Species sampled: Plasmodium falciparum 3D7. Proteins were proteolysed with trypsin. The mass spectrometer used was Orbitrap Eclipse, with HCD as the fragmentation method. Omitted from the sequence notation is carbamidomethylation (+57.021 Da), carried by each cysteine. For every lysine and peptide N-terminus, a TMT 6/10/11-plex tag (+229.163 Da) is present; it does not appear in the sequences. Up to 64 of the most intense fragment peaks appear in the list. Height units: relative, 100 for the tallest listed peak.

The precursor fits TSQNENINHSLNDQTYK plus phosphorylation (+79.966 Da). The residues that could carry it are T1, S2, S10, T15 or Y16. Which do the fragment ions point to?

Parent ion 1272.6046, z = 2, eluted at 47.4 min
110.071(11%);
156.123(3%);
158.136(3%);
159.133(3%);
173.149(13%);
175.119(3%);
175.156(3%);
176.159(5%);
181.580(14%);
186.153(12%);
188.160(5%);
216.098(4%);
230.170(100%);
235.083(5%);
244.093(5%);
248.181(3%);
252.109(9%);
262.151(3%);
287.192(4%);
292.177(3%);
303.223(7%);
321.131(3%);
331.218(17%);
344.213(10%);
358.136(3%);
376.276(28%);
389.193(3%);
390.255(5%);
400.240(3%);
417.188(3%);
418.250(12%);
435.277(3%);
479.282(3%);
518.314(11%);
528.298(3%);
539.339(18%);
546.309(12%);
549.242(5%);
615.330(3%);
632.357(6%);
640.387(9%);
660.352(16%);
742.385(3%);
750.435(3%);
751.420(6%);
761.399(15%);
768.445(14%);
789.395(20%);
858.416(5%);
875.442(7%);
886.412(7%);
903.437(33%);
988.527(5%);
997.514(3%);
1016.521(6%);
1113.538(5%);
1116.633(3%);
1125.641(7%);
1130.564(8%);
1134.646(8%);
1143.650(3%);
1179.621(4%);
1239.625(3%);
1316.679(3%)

The site turns out to be S10: TSQNENINHS[Phospho]LNDQTYK. A modification at S10 accounts for y3+ at 640.387, y4+ at 768.445 and y6+ at 997.514, whereas one at T15 does not. y2+ at 539.339, y3+ at 640.387 and y4+ at 768.445: consistent with S10, not with Y16. Localization to S10 is in line with b4+ at 660.352, b5+ at 789.395 and b6+ at 903.437; localization to S2 is not.

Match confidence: confident, 99%
Peak labels:
ion	m/z
y1+	376.276
y2+	539.339
y3+	640.387
y4+	768.445
y6+	997.514
b1+	331.218
b2+	418.250
b3+	546.309
b4+	660.352
b5+	789.395
b6+	903.437
b7+	1016.521
b8+	1130.564
y4-H2O+	750.435
y4-NH3+	751.420
y8-H3PO4+	1179.621
y9-H3PO4+	1316.679
b2-H2O+	400.240
b3-H2O+	528.298
b6-NH3+	886.412
b8-NH3+	1113.538
a1+	303.223
a2+	390.255
a3+	518.314
a4+	632.357
a5+	761.399
a6+	875.442
a7+	988.527
internal SQ	216.098
internal NE	244.093
internal NH	252.109
internal NEN	358.136
imm. H	110.071
tag ion	230.170